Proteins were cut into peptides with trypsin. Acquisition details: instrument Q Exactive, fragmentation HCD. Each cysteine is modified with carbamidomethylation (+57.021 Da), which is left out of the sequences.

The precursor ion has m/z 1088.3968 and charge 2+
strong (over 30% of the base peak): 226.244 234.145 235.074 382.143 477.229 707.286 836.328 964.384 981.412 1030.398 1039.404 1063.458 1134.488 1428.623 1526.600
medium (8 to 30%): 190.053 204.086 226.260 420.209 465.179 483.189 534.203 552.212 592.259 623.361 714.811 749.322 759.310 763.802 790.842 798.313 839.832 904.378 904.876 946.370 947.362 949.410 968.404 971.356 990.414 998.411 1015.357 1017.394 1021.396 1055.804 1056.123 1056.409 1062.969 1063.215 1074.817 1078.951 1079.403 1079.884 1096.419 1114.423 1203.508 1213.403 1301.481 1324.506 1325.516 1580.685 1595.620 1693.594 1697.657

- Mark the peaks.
  * 234.15 = y2+
* 235.07 = b2+
* 382.14 = b3+
* 420.21 = y4+
* 465.18 = b4-H2O+
* 477.23 = y5+
* 483.19 = b4+
* 552.21 = b5-H3PO4+
* 592.26 = y6+
* 707.29 = y7+
* 714.81 = y14-H3PO4++
* 763.80 = y14++
* 798.31 = y15-H3PO4++
* 836.33 = y8+
* 946.37 = y9-H2O+
* 947.36 = y9-NH3+
* 964.38 = y9+
* 971.36 = y17++
* 1015.36 = b9-H3PO4+
* 1039.40 = precursor-H3PO4++
* 1063.46 = y10+
* 1079.88 = precursor-NH3++
* 1114.42 = b10-H3PO4+
* 1134.49 = y11+
* 1203.51 = y12-H3PO4+
* 1301.48 = y12+
* 1428.62 = y14-H3PO4+
* 1526.60 = y14+
* 1595.62 = y15-H3PO4+
* 1693.59 = y15+

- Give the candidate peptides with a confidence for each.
  M(ox)SFTS(ph)PQS(ph)AVQEDDGGESK - 0.99

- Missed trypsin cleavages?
  Missed sites: 0.